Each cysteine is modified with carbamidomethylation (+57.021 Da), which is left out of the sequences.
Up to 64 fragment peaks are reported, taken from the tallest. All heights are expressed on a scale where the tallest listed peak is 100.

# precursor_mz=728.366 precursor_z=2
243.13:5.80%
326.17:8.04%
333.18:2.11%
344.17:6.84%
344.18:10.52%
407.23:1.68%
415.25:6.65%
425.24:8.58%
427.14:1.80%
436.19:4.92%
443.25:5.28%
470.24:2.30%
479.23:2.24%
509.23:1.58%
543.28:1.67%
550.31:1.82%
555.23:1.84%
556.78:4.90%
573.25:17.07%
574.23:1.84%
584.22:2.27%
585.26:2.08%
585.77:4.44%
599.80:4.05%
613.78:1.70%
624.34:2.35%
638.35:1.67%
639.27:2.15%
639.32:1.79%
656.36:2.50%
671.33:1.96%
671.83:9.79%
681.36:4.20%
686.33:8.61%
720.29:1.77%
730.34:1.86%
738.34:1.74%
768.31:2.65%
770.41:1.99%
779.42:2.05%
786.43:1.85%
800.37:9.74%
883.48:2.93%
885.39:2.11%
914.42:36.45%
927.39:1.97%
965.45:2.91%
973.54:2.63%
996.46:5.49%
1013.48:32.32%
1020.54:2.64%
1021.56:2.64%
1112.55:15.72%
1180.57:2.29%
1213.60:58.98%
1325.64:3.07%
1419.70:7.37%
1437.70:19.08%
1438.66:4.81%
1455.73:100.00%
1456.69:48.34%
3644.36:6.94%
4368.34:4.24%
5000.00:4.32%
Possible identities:
  IETVVNNLHCEK	0.99
Mods: only the fixed ones | Intensity explained: 69% | Bonds covered: 10 of 11
Explained peaks: 1455.73 (parent) | 1213.60 (y10) | 914.42 (y7) | 1013.48 (y8) | 573.25 (y4) | 1112.55 (y9) | 344.18 (b3) | 671.83 (y11 2+) | 800.37 (y6) | 686.33 (y5) | 425.24 (b4-H2O) | 326.17 (b3-H2O) | 415.25 (a4) | 243.13 (b2) | 996.46 (y8-NH3) | 443.25 (b4) | 436.19 (y3) | 556.78 (y9 2+) | 883.48 (b8) | 1020.54 (b9) | 656.36 (b6) | 1180.57 (b10) | 479.23 (int(NNLH)) | 770.41 (b7) | 555.23 (y4-H2O) | 427.14 (int(HCE)) | 638.35 (b6-H2O)

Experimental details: The sample analysed here came from Adineta vaga. Sample details: material: whole animal soluble protein extract. Proteins were digested with trypsin. Source instrument: timsTOF Pro.